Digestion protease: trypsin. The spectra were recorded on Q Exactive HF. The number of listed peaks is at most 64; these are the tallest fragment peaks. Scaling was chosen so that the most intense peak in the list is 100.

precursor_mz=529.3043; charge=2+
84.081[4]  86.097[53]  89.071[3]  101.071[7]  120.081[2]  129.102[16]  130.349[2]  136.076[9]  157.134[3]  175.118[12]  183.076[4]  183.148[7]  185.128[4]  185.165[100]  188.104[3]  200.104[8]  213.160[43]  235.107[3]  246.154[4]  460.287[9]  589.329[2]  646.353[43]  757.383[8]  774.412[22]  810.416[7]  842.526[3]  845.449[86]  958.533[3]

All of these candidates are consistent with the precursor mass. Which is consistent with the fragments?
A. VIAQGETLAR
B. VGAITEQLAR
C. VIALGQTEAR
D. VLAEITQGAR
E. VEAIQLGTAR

A, peptide VIAQGETLAR.

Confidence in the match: 99%
Annotation: a2 (185.165); y8 (845.449); immonium L/I (86.097); b2 (213.160); y6 (646.353); y7 (774.412); y1 (175.118); y4 (460.287); y7-NH3 (757.383); internal AQ (200.104); immonium Q (101.071); internal IA (185.128); y2 (246.154); y9 (958.533); internal IA-CO (157.134); y5 (589.329)